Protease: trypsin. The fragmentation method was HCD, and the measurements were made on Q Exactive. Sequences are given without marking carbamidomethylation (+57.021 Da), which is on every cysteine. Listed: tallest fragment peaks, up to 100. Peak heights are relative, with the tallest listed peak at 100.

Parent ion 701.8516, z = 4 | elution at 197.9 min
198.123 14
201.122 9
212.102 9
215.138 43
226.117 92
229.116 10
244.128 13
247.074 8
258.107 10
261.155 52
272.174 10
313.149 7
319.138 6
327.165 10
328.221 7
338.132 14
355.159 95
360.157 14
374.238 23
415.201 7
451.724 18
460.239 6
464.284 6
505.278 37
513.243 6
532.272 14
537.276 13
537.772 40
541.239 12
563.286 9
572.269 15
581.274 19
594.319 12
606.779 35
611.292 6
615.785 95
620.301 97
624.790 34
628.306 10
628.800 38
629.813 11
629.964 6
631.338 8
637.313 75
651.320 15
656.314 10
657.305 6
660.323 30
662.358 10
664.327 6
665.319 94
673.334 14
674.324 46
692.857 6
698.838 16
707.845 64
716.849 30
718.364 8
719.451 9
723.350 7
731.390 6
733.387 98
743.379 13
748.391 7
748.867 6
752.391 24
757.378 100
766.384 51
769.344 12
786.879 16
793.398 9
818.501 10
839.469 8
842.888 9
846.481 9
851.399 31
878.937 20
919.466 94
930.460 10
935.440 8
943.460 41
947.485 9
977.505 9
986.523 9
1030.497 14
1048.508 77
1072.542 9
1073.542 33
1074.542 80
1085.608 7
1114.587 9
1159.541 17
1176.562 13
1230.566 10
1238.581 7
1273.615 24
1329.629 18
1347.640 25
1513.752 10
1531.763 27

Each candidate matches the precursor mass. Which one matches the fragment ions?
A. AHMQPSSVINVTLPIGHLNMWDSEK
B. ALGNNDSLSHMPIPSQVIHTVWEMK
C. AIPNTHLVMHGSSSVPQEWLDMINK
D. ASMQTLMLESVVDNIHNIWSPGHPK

AIPNTHLVMHGSSSVPQEWLDMINK (C).

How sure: near certain, 99%
Assignments:
int. PQ-CO	198.123
int. LD-CO	201.122
int. PN	212.102
int. PQ	226.117
int. LD	229.116
y2-NH3	244.128
int. DM	247.074
int. QE	258.107
y2	261.155
int. PNT	313.149
int. PQE	355.159
int. LDM	360.157
y3	374.238
y7-NH3++	451.724
y7++	460.239
y4	505.278
int. PQEW	541.239
y5	620.301
y10-H2O++	628.306
y10-NH3++	628.800
b12++	629.813
y10++	637.313
int. PNTHLV	662.358
b13-H2O++	664.327
b13++	673.334
b14-H2O++	707.845
b14++	716.849
y6	733.387
b15-H2O++	757.378
b15++	766.384
int. PQEWLD	769.344
b8	846.481
b17++	878.937
y7	919.466
b18++	943.460
y8-H2O	1030.497
y8	1048.508
b10	1114.587
y9-NH3	1159.541
y9	1176.562
y10	1273.615
b24++	1329.629
b15-H2O	1513.752
b15	1531.763